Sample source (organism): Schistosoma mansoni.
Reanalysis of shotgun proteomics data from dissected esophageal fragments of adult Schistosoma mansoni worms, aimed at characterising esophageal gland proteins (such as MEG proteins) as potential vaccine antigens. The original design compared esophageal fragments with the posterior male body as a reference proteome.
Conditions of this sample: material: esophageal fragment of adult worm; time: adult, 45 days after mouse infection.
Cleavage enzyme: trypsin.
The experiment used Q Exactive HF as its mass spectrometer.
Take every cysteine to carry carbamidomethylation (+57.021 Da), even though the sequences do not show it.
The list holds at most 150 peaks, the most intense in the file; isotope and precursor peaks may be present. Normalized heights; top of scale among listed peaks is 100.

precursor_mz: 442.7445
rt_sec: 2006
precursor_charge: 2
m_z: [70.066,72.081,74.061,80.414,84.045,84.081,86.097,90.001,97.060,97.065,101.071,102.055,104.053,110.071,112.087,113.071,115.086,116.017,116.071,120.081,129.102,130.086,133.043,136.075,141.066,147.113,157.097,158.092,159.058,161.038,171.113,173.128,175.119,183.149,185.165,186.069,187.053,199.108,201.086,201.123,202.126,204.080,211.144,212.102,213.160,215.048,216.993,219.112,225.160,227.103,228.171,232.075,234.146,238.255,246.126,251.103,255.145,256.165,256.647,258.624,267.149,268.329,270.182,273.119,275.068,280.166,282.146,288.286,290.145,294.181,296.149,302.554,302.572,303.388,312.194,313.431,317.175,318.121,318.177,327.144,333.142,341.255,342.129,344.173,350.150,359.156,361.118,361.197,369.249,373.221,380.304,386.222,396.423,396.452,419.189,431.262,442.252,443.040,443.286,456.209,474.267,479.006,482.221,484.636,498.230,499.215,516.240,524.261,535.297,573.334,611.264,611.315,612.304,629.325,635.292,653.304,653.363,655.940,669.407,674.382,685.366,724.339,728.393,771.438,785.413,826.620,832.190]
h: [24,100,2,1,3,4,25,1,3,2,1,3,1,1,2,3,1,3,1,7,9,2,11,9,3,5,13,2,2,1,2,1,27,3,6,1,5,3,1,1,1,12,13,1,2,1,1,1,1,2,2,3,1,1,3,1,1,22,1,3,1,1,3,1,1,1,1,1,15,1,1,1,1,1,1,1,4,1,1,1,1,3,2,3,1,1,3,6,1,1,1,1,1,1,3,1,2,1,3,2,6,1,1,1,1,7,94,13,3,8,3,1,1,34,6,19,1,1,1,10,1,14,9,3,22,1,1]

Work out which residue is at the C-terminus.
R, arginine.

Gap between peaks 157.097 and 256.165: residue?
They sit 99.068 apart, and that matches valine (V) (residue mass 99.068).

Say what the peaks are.
y1 +R at 175.119; y2 +D at 290.145; y3 +E at 419.189; y4 +P at 516.240; y4^2 at 258.624; y5 +L at 629.325; y6 +V at 728.393; y7 +G at 785.413; b2 +VG at 157.097; b3 +V at 256.165; b4 +L at 369.249; y1-17 at 158.092; y2-17 at 273.119; y4-18 at 498.230; y4-17 at 499.215; y5-18 at 611.315; y5-17 at 612.304; a2 at 129.102; a3 at 228.171; a4 at 341.255; internal-VL-28 at 185.165; internal-PE-28 at 199.108; internal-VL at 213.160; internal-PE at 227.103; internal-GVL at 270.182; internal-PED at 342.129; imm(P) at 70.066; imm(V) at 72.081; imm(E-18) at 84.045; imm(L/I) at 86.097; imm(E) at 102.055; imm(R-17) at 112.087

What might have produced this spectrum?
VGVLPEDR
Confidence: secure
Likely interfering peptide: LPTVTTPR [z=2] - b2 at 211.144; b3 at 312.194; y3 at 373.221; y4 at 474.267; y5 at 573.334; y6 at 674.382; y7 at 771.438